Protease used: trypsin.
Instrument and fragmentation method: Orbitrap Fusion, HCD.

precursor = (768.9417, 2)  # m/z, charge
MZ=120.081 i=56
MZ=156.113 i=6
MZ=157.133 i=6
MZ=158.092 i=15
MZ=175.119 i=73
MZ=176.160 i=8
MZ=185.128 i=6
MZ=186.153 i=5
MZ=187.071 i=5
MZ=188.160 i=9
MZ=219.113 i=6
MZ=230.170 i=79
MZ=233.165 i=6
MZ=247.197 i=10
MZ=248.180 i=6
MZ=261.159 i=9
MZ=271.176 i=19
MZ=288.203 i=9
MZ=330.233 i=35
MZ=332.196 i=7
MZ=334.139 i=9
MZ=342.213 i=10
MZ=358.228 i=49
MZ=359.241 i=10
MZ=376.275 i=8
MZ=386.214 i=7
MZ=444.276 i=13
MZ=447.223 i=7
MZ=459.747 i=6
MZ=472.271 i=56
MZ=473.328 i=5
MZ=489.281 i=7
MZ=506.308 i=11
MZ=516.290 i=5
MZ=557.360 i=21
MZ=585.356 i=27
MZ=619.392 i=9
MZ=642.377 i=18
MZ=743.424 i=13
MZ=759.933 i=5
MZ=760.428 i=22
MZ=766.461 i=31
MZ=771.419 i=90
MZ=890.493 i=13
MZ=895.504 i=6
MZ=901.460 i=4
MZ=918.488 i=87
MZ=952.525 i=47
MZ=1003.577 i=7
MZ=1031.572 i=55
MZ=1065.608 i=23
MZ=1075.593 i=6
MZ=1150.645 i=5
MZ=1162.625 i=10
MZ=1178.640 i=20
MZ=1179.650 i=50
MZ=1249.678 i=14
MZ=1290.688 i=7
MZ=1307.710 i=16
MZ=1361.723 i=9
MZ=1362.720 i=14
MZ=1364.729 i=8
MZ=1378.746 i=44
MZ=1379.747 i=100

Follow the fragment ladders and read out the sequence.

The precursor ion (m/z 768.9417, charge 2+) has a neutral mass of 1535.869 Da.

y series from the C-terminal end, starting value H2O + H+ (19.018):
y1 175.119: +156.101 = R
y2 288.203: +113.084 = L/I
y3 359.241: +71.038 = A
y4 506.308: +147.067 = F
y5 619.392: +113.084 = L/I
y6 766.461: +147.069 = F
y7 895.504: +129.043 = E
y8 952.525: +57.021 = G
y9 1065.608: +113.083 = L/I
y10 1179.650: +114.042 = N
Spacing between the final y ion and MH+: 357.23 = Q with the terminal +229.16

b series, reading in from the N-terminus, initial value a proton (1.007):
b1 358.228: +357.221 = Q with the terminal +229.16
b2 472.271: +114.043 = N
b3 585.356: +113.085 = L/I
b4 642.377: +57.021 = G
b5 771.419: +129.042 = E
b6 918.488: +147.069 = F
b7 1031.572: +113.084 = L/I
b8 1178.640: +147.068 = F
b9 1249.678: +71.038 = A
Between the last b ion and the whole peptide (MH+ - H2O): 269.19 = a gap, perhaps L/I + R

The matching peptide is (tmt)-QNIGEFLFALR; 1535.866 Da is its calculated mass. Caveat: nothing in these steps tells L from I.

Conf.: almost certain
Assigned peaks: imm. F at 120.081; int. AL-CO at 157.133; y1-NH3 at 158.092; y1 at 175.119; int. AL at 185.128; int. GE at 187.071; int. FA at 219.113; tag ion at 230.170; int. FL-CO at 233.165; int. FL at 261.159; y2-NH3 at 271.176; y2 at 288.203; a1 at 330.233; int. LFA at 332.196; int. GEF at 334.139; y3-NH3 at 342.213; b1 at 358.228; y3 at 359.241; a2 at 444.276; int. IGEF at 447.223; b2 at 472.271; y4-NH3 at 489.281; y4 at 506.308; a3 at 557.360; b3 at 585.356; y5 at 619.392; b4 at 642.377; a5 at 743.424; p-H2O++ at 759.933; p-NH3++ at 760.428; y6 at 766.461; b5 at 771.419; a6 at 890.493; y7 at 895.504; b6-NH3 at 901.460; b6 at 918.488; y8 at 952.525; a7 at 1003.577; b7 at 1031.572; y9 at 1065.608; a8 at 1150.645; y10-NH3 at 1162.625; b8 at 1178.640; y10 at 1179.650; b9 at 1249.678